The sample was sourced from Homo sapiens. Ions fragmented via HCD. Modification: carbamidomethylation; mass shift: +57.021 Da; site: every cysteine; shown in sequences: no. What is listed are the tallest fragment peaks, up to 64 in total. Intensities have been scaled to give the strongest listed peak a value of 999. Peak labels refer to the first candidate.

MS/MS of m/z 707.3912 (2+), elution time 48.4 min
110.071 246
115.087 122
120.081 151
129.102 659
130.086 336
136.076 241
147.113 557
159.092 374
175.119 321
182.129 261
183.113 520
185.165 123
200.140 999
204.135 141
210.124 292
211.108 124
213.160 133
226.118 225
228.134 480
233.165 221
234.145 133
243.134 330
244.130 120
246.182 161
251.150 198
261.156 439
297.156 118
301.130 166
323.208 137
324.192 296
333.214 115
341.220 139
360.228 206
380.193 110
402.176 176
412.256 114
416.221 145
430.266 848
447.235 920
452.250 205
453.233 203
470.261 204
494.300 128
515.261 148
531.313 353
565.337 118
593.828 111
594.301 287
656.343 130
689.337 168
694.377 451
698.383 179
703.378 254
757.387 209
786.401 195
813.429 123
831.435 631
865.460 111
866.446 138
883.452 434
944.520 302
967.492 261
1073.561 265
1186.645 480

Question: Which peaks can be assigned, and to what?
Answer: 147.113 (y1 +K) | 246.182 (y2 +V) | 333.214 (y3 +S) | 430.266 (y4 +P) | 531.313 (y5 +T) | 694.377 (y6 +Y) | 831.435 (y7 +H) | 416.221 (y7^2+) | 944.520 (y8 +I) | 1073.561 (y9 +E) | 1186.645 (y10 +L) | 593.828 (y10^2+) | 228.134 (b2 +QV) | 341.220 (b3 +L) | 470.261 (b4 +E) | 129.102 (y1-H2O) | 130.086 (y1-NH3) | 412.256 (y4-H2O) | 813.429 (y7-H2O) | 210.124 (b2-H2O) | 211.108 (b2-NH3) | 323.208 (b3-H2O) | 324.192 (b3-NH3) | 452.250 (b4-H2O) | 453.233 (b4-NH3) | 565.337 (b5-H2O) | 703.378 (b6-NH3) | 865.460 (b7-H2O) | 866.446 (b7-NH3) | 967.492 (b8-NH3) | 200.140 (a2) | 698.383 (parent-H2O^2+) | 185.165 (int(VL-CO)) | 213.160 (int(VL)) | 243.134 (int(LE)) | 251.150 (int(IH)) | 301.130 (int(HY)) | 380.193 (int(EIH)) | 402.176 (int(HYT)) | 515.261 (int(IHYT)) | 110.071 (immonium H) | 136.076 (immonium Y)

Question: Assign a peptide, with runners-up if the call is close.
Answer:
1. QVLEIHYTPSVK [99%]

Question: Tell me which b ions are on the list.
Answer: b2, b3 and b4.

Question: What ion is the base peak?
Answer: Ion a2 is the peak at m/z 200.140: the first 2 residues (QV), charge 1+, minus CO.

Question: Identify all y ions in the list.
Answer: y1, y2, y3, y4, y5, y6, y7, y8, y9 and y10.

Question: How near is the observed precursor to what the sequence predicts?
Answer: Error +1.0 ppm vs. calculated m/z 707.3905.